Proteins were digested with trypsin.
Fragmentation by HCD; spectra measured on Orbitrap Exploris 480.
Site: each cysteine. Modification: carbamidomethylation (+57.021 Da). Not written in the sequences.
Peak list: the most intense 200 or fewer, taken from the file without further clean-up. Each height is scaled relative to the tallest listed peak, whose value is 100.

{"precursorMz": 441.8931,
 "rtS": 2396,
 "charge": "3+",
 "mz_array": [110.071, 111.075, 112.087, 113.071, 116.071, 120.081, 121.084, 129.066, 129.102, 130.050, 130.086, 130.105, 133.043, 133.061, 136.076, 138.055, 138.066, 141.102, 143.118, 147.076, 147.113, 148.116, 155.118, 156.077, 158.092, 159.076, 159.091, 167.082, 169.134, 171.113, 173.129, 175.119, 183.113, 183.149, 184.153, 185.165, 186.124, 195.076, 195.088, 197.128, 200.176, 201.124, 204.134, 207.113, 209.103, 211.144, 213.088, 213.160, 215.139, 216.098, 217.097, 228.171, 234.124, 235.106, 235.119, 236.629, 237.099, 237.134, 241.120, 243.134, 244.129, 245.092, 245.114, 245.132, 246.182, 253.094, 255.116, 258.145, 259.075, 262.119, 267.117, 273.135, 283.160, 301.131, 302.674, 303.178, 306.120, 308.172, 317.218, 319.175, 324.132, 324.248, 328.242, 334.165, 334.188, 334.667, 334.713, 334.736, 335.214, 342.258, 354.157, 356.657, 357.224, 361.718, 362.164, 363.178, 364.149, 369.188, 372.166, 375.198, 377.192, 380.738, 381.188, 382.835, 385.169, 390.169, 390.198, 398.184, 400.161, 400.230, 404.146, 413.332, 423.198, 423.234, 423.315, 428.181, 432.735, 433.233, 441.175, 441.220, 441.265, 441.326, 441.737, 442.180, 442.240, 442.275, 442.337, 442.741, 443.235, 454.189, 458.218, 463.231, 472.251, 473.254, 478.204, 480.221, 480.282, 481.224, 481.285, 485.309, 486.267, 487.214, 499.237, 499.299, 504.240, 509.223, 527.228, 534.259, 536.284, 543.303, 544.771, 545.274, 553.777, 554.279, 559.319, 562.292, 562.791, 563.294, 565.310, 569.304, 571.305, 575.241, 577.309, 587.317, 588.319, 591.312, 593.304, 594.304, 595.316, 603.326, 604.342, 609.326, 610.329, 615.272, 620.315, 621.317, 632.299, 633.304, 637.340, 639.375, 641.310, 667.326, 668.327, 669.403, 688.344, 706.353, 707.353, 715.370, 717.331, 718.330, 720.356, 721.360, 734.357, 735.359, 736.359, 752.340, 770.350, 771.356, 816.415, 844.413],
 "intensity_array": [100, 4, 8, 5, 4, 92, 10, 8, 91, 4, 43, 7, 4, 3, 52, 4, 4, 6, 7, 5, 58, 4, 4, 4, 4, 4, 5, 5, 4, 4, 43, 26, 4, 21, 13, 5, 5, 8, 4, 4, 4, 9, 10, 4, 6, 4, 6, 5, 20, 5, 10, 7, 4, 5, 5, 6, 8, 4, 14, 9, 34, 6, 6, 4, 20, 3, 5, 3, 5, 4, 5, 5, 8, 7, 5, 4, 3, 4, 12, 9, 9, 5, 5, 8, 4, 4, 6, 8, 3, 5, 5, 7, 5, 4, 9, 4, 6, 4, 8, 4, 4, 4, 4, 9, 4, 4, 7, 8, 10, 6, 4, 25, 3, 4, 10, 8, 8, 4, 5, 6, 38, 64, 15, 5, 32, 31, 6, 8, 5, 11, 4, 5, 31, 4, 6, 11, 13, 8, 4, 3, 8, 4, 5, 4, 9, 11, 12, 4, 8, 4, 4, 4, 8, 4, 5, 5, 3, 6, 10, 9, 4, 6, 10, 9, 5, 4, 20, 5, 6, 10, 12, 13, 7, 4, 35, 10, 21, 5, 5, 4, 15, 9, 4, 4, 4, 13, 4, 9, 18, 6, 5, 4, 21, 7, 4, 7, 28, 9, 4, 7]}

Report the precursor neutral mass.
With 1.00728 as the proton mass, (m/z − 1.00728) × 3 = 1322.657 Da.

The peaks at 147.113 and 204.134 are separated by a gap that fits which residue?
They sit 57.021 apart, and that matches glycine (G) (residue mass 57.021).

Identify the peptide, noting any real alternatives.
GEHVGLVGANGEGK - 99%

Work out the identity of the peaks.
110.071 Imm-H, 129.102 y1-18, 147.113 y1, 130.086 y1-17, 632.299 y7, 593.304 b6, 480.221 b5, 204.134 y2, 565.310 a6, 324.132 b3, 504.240 y5, 569.304 y12^2+, 390.198 y4, 130.105 y1-18 isotope, 594.304 b6 isotope, 633.304 y7 isotope, 186.124 y2-18, 375.198 b8^2+, 334.188 y11^3+, 111.075 Imm-H isotope, 148.116 y1 isotope, 487.214 y5-17, 159.076 a2, 615.272 y7-17, 423.198 b4, 306.120 b3-18
Looks chimeric with: SLRETQEYAVK, 3+, precursor 441.90. Ions: 201.124 b2, 246.182 y2, 317.218 y3, 357.224 b3, 480.282 y4, 486.267 b4, 587.317 b5, 609.326 y5, 715.370 b6, 844.413 b7